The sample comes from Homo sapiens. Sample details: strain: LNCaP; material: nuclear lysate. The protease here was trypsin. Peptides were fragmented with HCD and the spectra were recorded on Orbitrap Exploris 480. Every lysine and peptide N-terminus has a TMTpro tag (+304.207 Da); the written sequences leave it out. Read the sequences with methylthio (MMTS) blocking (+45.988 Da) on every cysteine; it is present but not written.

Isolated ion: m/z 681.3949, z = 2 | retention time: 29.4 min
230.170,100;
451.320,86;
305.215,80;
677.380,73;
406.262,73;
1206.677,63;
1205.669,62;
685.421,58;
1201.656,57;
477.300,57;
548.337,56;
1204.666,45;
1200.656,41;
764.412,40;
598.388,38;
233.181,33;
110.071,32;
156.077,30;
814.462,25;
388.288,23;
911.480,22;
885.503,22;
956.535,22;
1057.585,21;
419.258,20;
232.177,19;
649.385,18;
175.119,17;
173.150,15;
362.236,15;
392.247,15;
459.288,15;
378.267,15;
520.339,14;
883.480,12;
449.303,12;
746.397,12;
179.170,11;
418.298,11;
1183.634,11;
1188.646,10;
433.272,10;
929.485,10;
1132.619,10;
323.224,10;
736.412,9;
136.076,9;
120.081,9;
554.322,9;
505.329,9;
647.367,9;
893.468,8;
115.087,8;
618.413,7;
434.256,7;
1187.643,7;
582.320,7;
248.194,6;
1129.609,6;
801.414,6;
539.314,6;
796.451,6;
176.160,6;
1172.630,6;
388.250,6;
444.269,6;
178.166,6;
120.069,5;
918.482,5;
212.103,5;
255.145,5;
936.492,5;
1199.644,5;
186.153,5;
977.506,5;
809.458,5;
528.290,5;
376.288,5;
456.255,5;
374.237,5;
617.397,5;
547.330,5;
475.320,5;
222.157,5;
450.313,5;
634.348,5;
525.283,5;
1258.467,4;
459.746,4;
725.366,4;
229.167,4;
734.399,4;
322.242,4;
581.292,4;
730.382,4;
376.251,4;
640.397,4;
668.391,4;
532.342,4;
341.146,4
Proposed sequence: TAAESFK [very strong]
PTMs: only the fixed ones | Chemical formula: C49[13C]14H102N10[15N]4O18 | Calculated mass: 1360.7848 Da | Error: -7.0 ppm | Matched intensity: 45% | Cleavages seen: 6 of 6 | Protein match: Protein disulfide-isomerase (P4HB, P07237) | Species: Homo sapiens | Measured neutral mass: 1360.775 Da | Stretches of unproven order: none
Ion assignments: {"451.320": "y1+ +K", "598.388": "y2+ +F", "685.421": "y3+ +S", "814.462": "y4+ +E", "885.503": "y5+ +A", "956.535": "y6+ +A", "406.262": "b1+ +T", "477.300": "b2+ +A", "548.337": "b3+ +A", "677.380": "b4+ +E", "764.412": "b5+ +S", "911.480": "b6+ +F", "668.391": "y3-NH3+", "796.451": "y4-H2O+", "459.288": "b2-H2O+", "746.397": "b5-H2O+", "893.468": "b6-H2O+", "378.267": "a1+", "449.303": "a2+", "520.339": "a3+", "649.385": "a4+", "736.412": "a5+", "883.480": "a6+", "120.081": "imm F", "305.215": "tag ion"}